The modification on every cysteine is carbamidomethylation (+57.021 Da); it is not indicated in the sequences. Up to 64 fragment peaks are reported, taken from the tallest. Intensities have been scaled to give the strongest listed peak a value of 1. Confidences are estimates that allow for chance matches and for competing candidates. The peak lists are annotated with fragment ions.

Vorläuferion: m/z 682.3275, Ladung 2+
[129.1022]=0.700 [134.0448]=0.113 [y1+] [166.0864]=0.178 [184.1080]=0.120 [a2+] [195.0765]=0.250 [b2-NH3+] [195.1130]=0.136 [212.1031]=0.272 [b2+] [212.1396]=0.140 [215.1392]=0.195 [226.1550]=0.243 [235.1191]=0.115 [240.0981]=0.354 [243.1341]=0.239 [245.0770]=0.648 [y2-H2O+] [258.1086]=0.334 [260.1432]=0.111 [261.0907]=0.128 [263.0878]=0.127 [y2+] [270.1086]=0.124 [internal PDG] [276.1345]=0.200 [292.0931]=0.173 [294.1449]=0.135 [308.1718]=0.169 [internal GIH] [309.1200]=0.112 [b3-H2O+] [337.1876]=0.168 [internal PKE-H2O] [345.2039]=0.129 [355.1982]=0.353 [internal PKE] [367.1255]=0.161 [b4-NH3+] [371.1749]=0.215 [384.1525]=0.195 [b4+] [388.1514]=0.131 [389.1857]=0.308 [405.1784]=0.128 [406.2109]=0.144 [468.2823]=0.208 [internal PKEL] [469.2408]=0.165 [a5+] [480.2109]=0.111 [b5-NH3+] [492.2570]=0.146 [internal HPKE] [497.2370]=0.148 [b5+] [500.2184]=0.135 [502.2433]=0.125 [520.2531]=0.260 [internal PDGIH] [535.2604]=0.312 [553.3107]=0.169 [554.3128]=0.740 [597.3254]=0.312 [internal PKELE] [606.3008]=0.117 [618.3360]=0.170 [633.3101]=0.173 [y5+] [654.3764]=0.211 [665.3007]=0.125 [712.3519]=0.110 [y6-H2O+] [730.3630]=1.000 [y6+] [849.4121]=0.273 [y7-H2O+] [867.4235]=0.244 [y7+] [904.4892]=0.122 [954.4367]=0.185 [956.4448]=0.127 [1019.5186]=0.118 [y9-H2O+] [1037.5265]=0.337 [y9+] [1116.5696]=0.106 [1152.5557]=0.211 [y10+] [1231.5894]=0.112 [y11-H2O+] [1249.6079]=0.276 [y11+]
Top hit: NPDGIHPKELED, 0.99
Modifications: none | Formula: C58H90N16O22 | Monoisotopic mass: 1362.6416 Da | Precursor mass error: -0.8 ppm | Backbone bonds with an ion: 9 of 11 | Organism: Caenorhabditis elegans | Residues the ladder does not order: K8-L10

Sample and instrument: The specimen is from Caenorhabditis elegans. Experimental condition: strain: syp-4::ha(ie29); gfp::cosa-1(meIs8); genotype: HA-tagged SYP-4, GFP-tagged COSA-1; material: meiotic nuclei from germline; time: young adult (48 hours after L1); medium: peptone-enriched nematode growth medium with E. coli OP50; treatment: bait: anti-HA antibody (SYP-4::HA); extract: anti-HA immunoprecipitation, in-gel digestion. Enzymatic digestion was performed using chymotrypsin.